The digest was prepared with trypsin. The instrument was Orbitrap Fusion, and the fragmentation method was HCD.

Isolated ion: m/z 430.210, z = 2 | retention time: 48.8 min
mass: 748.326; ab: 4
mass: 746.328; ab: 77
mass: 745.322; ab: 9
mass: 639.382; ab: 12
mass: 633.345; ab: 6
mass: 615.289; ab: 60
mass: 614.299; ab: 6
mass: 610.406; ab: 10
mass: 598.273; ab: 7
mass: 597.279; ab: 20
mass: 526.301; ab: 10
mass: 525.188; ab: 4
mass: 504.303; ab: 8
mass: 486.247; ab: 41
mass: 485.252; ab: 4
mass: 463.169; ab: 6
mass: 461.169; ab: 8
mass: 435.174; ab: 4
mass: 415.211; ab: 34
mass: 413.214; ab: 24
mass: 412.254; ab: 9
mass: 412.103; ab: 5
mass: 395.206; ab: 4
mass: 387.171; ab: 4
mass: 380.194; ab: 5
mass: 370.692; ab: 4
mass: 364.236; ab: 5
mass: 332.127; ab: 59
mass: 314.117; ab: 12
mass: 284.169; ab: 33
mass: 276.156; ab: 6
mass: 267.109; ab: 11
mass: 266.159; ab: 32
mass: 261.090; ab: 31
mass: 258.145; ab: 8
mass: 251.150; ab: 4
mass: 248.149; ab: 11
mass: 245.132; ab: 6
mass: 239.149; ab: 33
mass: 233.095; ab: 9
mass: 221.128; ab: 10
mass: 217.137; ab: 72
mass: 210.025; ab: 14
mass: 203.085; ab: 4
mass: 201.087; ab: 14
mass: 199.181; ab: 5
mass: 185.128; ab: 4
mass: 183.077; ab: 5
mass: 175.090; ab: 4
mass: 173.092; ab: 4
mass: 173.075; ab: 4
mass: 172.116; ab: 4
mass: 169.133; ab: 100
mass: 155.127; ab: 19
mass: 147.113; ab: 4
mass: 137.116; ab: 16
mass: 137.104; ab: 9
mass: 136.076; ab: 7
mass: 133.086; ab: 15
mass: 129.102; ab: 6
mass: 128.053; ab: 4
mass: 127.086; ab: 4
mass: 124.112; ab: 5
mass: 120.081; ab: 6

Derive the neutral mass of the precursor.
With 1.00728 as the proton mass, (m/z − 1.00728) × 2 = 858.405 Da.

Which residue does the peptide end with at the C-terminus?
K, lysine.

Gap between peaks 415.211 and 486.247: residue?
A gap of 71.036 fits alanine (A), residue mass 71.037.

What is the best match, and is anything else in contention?
1. IMEAMEK(+8.01) [firm]

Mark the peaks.
155.127: y1 | 284.169: y2 | 415.211: y3 | 486.247: y4 | 615.289: y5 | 746.328: y6 | 245.132: b2 | 137.116: y1-18 | 266.159: y2-18 | 597.279: y5-18 | 217.137: a2 | 173.092: int EA-28 | 175.090: int AM-28 | 183.077: int EA-18 | 201.087: int EA | 203.085: int AM | 233.095: int ME-28 | 261.090: int ME | 314.117: int MEA-18 | 332.127: int MEA | 461.169: int EAME | 463.169: int MEAM

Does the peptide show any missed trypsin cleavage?
None present.

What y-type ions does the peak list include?
y1, y2, y3, y4, y5 and y6.

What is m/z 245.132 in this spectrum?
At m/z 245.132: b2, corresponding to the first 2 residues (IM), charge 1+.

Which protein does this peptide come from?
Peptidyl-prolyl cis-trans isomerase NIMA-interacting 4 (PIN4, Q9Y237), residues 51 to 57.